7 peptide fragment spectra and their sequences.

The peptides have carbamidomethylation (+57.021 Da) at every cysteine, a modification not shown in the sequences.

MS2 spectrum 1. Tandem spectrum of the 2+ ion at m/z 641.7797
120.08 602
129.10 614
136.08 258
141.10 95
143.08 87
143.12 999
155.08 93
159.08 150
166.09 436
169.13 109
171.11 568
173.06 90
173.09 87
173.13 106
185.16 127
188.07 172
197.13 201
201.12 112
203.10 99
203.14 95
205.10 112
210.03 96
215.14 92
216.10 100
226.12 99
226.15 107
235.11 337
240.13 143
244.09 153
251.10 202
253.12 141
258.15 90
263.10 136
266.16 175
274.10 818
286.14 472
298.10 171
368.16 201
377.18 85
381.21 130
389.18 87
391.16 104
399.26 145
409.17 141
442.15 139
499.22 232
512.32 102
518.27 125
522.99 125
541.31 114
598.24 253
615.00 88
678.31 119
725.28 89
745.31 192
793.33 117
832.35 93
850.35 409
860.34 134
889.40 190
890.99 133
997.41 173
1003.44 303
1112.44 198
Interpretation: GLDFGDCHKSF
Reliability: 0.99
Other possibilities: none found
Elemental formula: C56H79N15O18S; Species: Caenorhabditis elegans
Identified fragments:
120.08 602 immonium F
129.10 614 unknown
136.08 258 unknown
141.10 95 unknown
143.08 87 unknown
143.12 999 a2
155.08 93 unknown
159.08 150 unknown
166.09 436 y1
169.13 109 unknown
171.11 568 b2
173.06 90 int. GD
173.09 87 unknown
173.13 106 unknown
185.16 127 unknown
188.07 172 unknown
197.13 201 unknown
201.12 112 unknown
203.10 99 unknown
203.14 95 unknown
205.10 112 int. FG
210.03 96 unknown
215.14 92 unknown
216.10 100 unknown
226.12 99 unknown
226.15 107 unknown
235.11 337 y2-H2O
240.13 143 unknown
244.09 153 unknown
251.10 202 unknown
253.12 141 y2
258.15 90 a3
263.10 136 int. DF
266.16 175 int. HK
274.10 818 unknown
286.14 472 b3
298.10 171 int. CH
368.16 201 unknown
377.18 85 unknown
381.21 130 y3
389.18 87 unknown
391.16 104 unknown
399.26 145 unknown
409.17 141 unknown
442.15 139 unknown
499.22 232 y8²⁺
512.32 102 unknown
518.27 125 y4
522.99 125 unknown
541.31 114 unknown
598.24 253 unknown
615.00 88 unknown
678.31 119 y5
725.28 89 unknown
745.31 192 unknown
793.33 117 y6
832.35 93 y7-H2O
850.35 409 y7
860.34 134 unknown
889.40 190 unknown
890.99 133 unknown
997.41 173 y8
1003.44 303 unknown
1112.44 198 y9

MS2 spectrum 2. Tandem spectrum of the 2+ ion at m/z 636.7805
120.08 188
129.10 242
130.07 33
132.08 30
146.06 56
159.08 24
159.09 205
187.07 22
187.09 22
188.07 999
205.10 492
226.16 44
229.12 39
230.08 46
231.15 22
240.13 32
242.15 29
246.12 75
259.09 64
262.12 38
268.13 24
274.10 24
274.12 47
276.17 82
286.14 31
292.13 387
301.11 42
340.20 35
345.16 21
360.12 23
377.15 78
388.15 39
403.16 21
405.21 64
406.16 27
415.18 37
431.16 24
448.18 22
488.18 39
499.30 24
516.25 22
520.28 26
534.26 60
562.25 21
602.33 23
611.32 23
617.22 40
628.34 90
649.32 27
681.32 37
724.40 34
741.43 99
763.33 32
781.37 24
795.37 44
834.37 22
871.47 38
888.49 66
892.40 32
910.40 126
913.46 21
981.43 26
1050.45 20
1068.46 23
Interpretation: FKEEFNDASW
Reliability: 0.99
Other possibilities: none found
Elemental formula: C59H77N13O19; Species: Caenorhabditis elegans
Identified fragments:
120.08 188 immonium F
129.10 242 unknown
130.07 33 unknown
132.08 30 unknown
146.06 56 unknown
159.08 24 unknown
159.09 205 immonium W
187.07 22 unknown
187.09 22 y1-H2O
188.07 999 unknown
205.10 492 y1
226.16 44 unknown
229.12 39 unknown
230.08 46 unknown
231.15 22 unknown
240.13 32 unknown
242.15 29 unknown
246.12 75 unknown
259.09 64 unknown
262.12 38 unknown
268.13 24 unknown
274.10 24 int. DAS
274.12 47 y2-H2O
276.17 82 b2
286.14 31 unknown
292.13 387 y2
301.11 42 int. NDA
340.20 35 unknown
345.16 21 y3-H2O
360.12 23 unknown
377.15 78 int. FND
388.15 39 int. NDAS
403.16 21 unknown
405.21 64 b3
406.16 27 int. EEF
415.18 37 unknown
431.16 24 unknown
448.18 22 int. FNDA
488.18 39 unknown
499.30 24 unknown
516.25 22 b4-H2O
520.28 26 unknown
534.26 60 b4
562.25 21 unknown
602.33 23 unknown
611.32 23 unknown
617.22 40 unknown
628.34 90 unknown
649.32 27 unknown
681.32 37 b5
724.40 34 unknown
741.43 99 unknown
763.33 32 unknown
781.37 24 unknown
795.37 44 b6
834.37 22 unknown
871.47 38 unknown
888.49 66 unknown
892.40 32 unknown
910.40 126 b7
913.46 21 unknown
981.43 26 b8
1050.45 20 b9-H2O
1068.46 23 b9

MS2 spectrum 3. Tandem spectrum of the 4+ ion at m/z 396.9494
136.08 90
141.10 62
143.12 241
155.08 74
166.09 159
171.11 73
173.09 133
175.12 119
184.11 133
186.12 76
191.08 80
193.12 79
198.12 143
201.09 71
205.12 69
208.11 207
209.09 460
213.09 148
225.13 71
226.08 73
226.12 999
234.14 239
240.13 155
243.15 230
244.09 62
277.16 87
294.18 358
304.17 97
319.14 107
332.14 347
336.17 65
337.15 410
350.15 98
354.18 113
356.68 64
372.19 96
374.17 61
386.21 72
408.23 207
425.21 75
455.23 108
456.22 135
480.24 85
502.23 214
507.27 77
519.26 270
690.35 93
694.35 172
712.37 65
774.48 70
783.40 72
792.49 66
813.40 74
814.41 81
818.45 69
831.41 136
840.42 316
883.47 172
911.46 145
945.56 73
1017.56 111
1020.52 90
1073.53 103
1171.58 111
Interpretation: HPDKNKEAGAENKF
Reliability: 0.90
Other possibilities: none found
Elemental formula: C68H105N21O23; Species: Caenorhabditis elegans
Identified fragments:
136.08 90 unknown
141.10 62 unknown
143.12 241 unknown
155.08 74 unknown
166.09 159 y1
171.11 73 unknown
173.09 133 unknown
175.12 119 unknown
184.11 133 unknown
186.12 76 unknown
191.08 80 unknown
193.12 79 unknown
198.12 143 unknown
201.09 71 unknown
205.12 69 unknown
208.11 207 unknown
209.09 460 unknown
213.09 148 unknown
225.13 71 unknown
226.08 73 unknown
226.12 999 unknown
234.14 239 unknown
240.13 155 unknown
243.15 230 unknown
244.09 62 unknown
277.16 87 y2-NH3
294.18 358 y2
304.17 97 unknown
319.14 107 unknown
332.14 347 b3-H2O
336.17 65 unknown
337.15 410 unknown
350.15 98 b3
354.18 113 unknown
356.68 64 unknown
372.19 96 unknown
374.17 61 unknown
386.21 72 unknown
408.23 207 y3
425.21 75 b7²⁺
455.23 108 unknown
456.22 135 unknown
480.24 85 b9-H2O²⁺
502.23 214 unknown
507.27 77 unknown
519.26 270 y4-H2O
690.35 93 unknown
694.35 172 unknown
712.37 65 unknown
774.48 70 unknown
783.40 72 unknown
792.49 66 unknown
813.40 74 unknown
814.41 81 unknown
818.45 69 unknown
831.41 136 b7-H2O
840.42 316 unknown
883.47 172 unknown
911.46 145 unknown
945.56 73 unknown
1017.56 111 unknown
1020.52 90 unknown
1073.53 103 unknown
1171.58 111 unknown

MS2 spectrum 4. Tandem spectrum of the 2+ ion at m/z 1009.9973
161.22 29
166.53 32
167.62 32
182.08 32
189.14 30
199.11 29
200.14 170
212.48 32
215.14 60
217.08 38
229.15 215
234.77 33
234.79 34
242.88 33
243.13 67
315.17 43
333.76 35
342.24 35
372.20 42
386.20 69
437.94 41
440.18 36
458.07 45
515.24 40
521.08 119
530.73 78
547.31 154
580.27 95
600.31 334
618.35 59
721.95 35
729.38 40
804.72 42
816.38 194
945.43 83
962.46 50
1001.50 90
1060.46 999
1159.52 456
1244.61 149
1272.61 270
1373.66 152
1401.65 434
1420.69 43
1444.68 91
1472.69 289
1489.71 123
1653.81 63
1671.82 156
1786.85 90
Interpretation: SRQIDTDEDVIEAKADTL
Reliability: 0.99
Other possibilities: none found
Elemental formula: C83H139N23O35; Species: Caenorhabditis elegans
Identified fragments:
161.22 29 unknown
166.53 32 unknown
167.62 32 unknown
182.08 32 unknown
189.14 30 unknown
199.11 29 unknown
200.14 170 int. AK
212.48 32 unknown
215.14 60 y2-H2O
217.08 38 int. DT
229.15 215 unknown
234.77 33 unknown
234.79 34 unknown
242.88 33 unknown
243.13 67 int. IE
315.17 43 int. KAD
333.76 35 unknown
342.24 35 unknown
372.20 42 b3
386.20 69 int. AKAD
437.94 41 unknown
440.18 36 unknown
458.07 45 unknown
515.24 40 unknown
521.08 119 unknown
530.73 78 b9²⁺
547.31 154 y5
580.27 95 b10²⁺
600.31 334 b5
618.35 59 y6
721.95 35 unknown
729.38 40 y7-H2O
804.72 42 unknown
816.38 194 b7
945.43 83 b8
962.46 50 unknown
1001.50 90 unknown
1060.46 999 b9
1159.52 456 b10
1244.61 149 a11
1272.61 270 b11
1373.66 152 a12
1401.65 434 b12
1420.69 43 unknown
1444.68 91 unknown
1472.69 289 b13
1489.71 123 unknown
1653.81 63 b15-H2O
1671.82 156 b15
1786.85 90 b16

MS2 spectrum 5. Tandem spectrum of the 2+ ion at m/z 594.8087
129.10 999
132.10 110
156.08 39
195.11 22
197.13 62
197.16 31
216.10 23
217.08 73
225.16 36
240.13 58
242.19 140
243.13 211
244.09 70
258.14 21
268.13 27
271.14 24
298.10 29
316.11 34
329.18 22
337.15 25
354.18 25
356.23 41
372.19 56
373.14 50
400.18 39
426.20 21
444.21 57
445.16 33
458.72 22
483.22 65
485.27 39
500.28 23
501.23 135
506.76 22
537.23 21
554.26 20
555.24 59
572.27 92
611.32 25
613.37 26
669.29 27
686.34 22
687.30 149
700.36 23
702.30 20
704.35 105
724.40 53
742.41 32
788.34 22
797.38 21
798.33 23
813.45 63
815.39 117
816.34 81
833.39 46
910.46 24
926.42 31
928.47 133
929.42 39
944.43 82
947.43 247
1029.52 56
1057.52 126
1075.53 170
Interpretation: LKNEKEADEL
Reliability: 0.99
Other possibilities: none found
Elemental formula: C50H85N13O20; Species: Caenorhabditis elegans
Identified fragments:
129.10 999 unknown
132.10 110 y1
156.08 39 unknown
195.11 22 unknown
197.13 62 unknown
197.16 31 unknown
216.10 23 unknown
217.08 73 unknown
225.16 36 b2-NH3
240.13 58 unknown
242.19 140 b2
243.13 211 y2-H2O
244.09 70 unknown
258.14 21 unknown
268.13 27 unknown
271.14 24 unknown
298.10 29 int. EAD-H2O
316.11 34 int. EAD
329.18 22 int. KEA
337.15 25 unknown
354.18 25 int. KNE-H2O
356.23 41 b3
372.19 56 int. KNE
373.14 50 unknown
400.18 39 unknown
426.20 21 unknown
444.21 57 int. KEAD
445.16 33 int. EADE
458.72 22 unknown
483.22 65 unknown
485.27 39 b4
500.28 23 int. KNEK
501.23 135 int. NEKE
506.76 22 unknown
537.23 21 unknown
554.26 20 unknown
555.24 59 unknown
572.27 92 unknown
611.32 25 unknown
613.37 26 b5
669.29 27 unknown
686.34 22 y6-H2O
687.30 149 unknown
700.36 23 unknown
702.30 20 unknown
704.35 105 y6
724.40 53 b6-H2O
742.41 32 b6
788.34 22 unknown
797.38 21 unknown
798.33 23 unknown
813.45 63 b7
815.39 117 unknown
816.34 81 unknown
833.39 46 y7
910.46 24 b8-H2O
926.42 31 unknown
928.47 133 b8
929.42 39 y8-H2O
944.43 82 unknown
947.43 247 y8
1029.52 56 a9
1057.52 126 b9
1075.53 170 y9

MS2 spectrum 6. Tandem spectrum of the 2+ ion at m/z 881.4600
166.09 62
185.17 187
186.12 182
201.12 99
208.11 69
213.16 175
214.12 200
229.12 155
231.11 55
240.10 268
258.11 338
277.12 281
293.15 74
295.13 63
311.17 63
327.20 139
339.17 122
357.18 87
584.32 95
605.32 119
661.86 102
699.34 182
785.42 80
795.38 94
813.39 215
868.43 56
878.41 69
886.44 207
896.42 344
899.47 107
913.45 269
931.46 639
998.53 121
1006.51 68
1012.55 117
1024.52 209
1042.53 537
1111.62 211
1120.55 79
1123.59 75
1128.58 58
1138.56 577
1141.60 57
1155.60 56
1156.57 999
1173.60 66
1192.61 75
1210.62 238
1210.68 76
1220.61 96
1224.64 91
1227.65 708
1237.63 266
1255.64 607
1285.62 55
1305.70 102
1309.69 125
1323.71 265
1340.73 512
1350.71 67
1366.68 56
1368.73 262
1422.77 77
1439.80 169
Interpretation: EQVARDNTKNVLVEF
Reliability: 0.99
Other possibilities: none found
Elemental formula: C76H124N22O26; Species: Caenorhabditis elegans
Identified fragments:
166.09 62 y1
185.17 187 int. VL-CO
186.12 182 int. NV-CO
201.12 99 int. VE-CO
208.11 69 unknown
213.16 175 int. VL
214.12 200 int. NV
229.12 155 int. VE
231.11 55 unknown
240.10 268 b2-H2O
258.11 338 b2
277.12 281 y2-H2O
293.15 74 unknown
295.13 63 y2
311.17 63 unknown
327.20 139 int. NVL
339.17 122 b3-H2O
357.18 87 b3
584.32 95 b5
605.32 119 unknown
661.86 102 unknown
699.34 182 b6
785.42 80 unknown
795.38 94 b7-H2O
813.39 215 b7
868.43 56 unknown
878.41 69 unknown
886.44 207 unknown
896.42 344 b8-H2O
899.47 107 unknown
913.45 269 unknown
931.46 639 unknown
998.53 121 unknown
1006.51 68 unknown
1012.55 117 unknown
1024.52 209 b9-H2O
1042.53 537 b9
1111.62 211 unknown
1120.55 79 unknown
1123.59 75 unknown
1128.58 58 a10
1138.56 577 b10-H2O
1141.60 57 unknown
1155.60 56 unknown
1156.57 999 b10
1173.60 66 unknown
1192.61 75 unknown
1210.62 238 unknown
1210.68 76 unknown
1220.61 96 unknown
1224.64 91 unknown
1227.65 708 a11
1237.63 266 b11-H2O
1255.64 607 b11
1285.62 55 unknown
1305.70 102 unknown
1309.69 125 unknown
1323.71 265 unknown
1340.73 512 a12
1350.71 67 b12-H2O
1366.68 56 unknown
1368.73 262 b12
1422.77 77 unknown
1439.80 169 unknown

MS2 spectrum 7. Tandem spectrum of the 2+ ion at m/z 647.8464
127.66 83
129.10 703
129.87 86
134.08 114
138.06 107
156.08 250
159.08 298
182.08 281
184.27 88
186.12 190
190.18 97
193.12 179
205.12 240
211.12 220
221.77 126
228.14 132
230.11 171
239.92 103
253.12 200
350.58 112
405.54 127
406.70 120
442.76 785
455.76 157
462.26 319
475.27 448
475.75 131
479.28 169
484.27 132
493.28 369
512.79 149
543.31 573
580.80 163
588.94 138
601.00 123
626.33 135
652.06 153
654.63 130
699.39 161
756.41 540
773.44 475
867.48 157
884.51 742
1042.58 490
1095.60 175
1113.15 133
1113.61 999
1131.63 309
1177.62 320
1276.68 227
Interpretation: ARAKNGTGKTGAY
Reliability: 0.99
Other possibilities: none found
Elemental formula: C54H91N19O18; Species: Caenorhabditis elegans
Identified fragments:
127.66 83 unknown
129.10 703 unknown
129.87 86 unknown
134.08 114 unknown
138.06 107 unknown
156.08 250 unknown
159.08 298 int. GT
182.08 281 y1
184.27 88 unknown
186.12 190 int. GK
190.18 97 unknown
193.12 179 unknown
205.12 240 unknown
211.12 220 b2-NH3
221.77 126 unknown
228.14 132 b2
230.11 171 int. TGA
239.92 103 unknown
253.12 200 y2
350.58 112 unknown
405.54 127 unknown
406.70 120 unknown
442.76 785 b9²⁺
455.76 157 unknown
462.26 319 unknown
475.27 448 unknown
475.75 131 unknown
479.28 169 unknown
484.27 132 b10-H2O²⁺
493.28 369 b10²⁺
512.79 149 b11-H2O²⁺
543.31 573 unknown
580.80 163 unknown
588.94 138 unknown
601.00 123 unknown
626.33 135 unknown
652.06 153 unknown
654.63 130 unknown
699.39 161 b7
756.41 540 b8
773.44 475 unknown
867.48 157 b9-NH3
884.51 742 b9
1042.58 490 b11
1095.60 175 b12-H2O
1113.15 133 unknown
1113.61 999 b12
1131.63 309 unknown
1177.62 320 unknown
1276.68 227 unknown

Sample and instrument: Source species: Caenorhabditis elegans. Protease for the digest: chymotrypsin.